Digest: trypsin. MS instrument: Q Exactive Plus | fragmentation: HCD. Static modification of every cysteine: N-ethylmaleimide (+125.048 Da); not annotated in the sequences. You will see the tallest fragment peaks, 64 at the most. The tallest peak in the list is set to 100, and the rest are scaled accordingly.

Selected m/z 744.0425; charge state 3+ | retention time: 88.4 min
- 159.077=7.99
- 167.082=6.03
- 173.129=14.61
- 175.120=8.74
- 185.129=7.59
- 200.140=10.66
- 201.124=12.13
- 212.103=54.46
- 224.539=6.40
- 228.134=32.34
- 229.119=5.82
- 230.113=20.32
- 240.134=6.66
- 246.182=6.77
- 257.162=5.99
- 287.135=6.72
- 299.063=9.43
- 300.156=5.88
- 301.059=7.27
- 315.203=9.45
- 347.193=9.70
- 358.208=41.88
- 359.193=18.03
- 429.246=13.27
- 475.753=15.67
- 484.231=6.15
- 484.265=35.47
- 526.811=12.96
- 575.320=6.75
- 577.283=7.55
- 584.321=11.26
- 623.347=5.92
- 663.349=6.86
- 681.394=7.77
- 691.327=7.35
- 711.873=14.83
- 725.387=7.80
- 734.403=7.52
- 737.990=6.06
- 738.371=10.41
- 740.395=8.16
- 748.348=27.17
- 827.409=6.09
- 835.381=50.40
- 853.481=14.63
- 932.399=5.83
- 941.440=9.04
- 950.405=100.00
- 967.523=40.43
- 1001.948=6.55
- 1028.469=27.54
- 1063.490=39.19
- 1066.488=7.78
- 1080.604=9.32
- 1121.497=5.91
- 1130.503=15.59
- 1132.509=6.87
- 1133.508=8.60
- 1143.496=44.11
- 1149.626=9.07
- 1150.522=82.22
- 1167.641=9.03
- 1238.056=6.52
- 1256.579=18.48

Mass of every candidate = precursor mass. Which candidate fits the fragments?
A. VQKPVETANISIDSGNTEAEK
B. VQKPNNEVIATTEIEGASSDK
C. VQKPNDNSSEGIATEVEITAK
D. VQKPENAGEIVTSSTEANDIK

Answer: A
Matching the b and y ions to the spectrum gives 16 for A, 1 for B, 1 for C and 1 for D.

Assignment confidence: confident
What each peak is: 173.129 (int(IS-CO)), 200.140 (a2), 201.124 (int(IS)), 228.134 (b2), 229.119 (int(VE)), 257.162 (int(QK)), 287.135 (int(TAN)), 347.193 (y3), 475.753 (b9-NH3++), 484.265 (b9++), 575.320 (b11-H2O++), 577.283 (y5), 584.321 (b11++), 681.394 (b6), 691.327 (y6), 738.371 (precursor-NH3+++), 748.348 (y7), 835.381 (y8), 853.481 (b8), 932.399 (y9-H2O), 950.405 (y9), 967.523 (b9), 1063.490 (y10), 1080.604 (b10), 1132.509 (y11-H2O), 1133.508 (y11-H2O isotope), 1149.626 (b11-H2O), 1150.522 (y11), 1167.641 (b11)